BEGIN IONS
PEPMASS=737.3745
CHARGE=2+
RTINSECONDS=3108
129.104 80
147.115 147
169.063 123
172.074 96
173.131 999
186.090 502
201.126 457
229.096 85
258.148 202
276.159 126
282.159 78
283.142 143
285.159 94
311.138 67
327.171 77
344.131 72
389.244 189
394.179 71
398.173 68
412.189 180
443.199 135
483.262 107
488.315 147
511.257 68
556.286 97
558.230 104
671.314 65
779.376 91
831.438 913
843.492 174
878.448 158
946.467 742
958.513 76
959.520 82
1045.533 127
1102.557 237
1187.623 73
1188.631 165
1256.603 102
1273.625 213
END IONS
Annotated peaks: 173.131 is a2+; 831.438 is y7+; 946.467 is y8+; 201.126 is b2+; 1102.557 is y10+; 1273.625 is y12+; 258.148 is b3+; 389.244 is y3+; 412.189 is b5-NH3+; 488.315 is y4+; 147.115 is y1+; 443.199 is VDPM internal; 1045.533 is y9+; 276.159 is y2+; 1256.603 is y12-NH3+; 556.286 is PMDVI internal; 172.074 is GN internal; 285.159 is LGN internal; 229.096 is GNG internal; 129.104 is y1-H2O+; 344.131 is DPM internal; 511.257 is b6-NH3+
Likeliest peptide: SLGNGVDPMDVIEK
Probability correct: 99%
Elemental formula: C62H104N16O23S | Mass error: +11.1 ppm | Explained intensity: 71% | Bonds covered: 10 of 13

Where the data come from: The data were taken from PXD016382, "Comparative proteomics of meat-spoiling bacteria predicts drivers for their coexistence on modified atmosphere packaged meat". Recorded for this sample: material: bacterial cells; medium: meat simulation medium; time: exponential growth phase. The digestion used trypsin. Tandem mass spectra were obtained on Q Exactive HF-X by means of HCD fragmentation.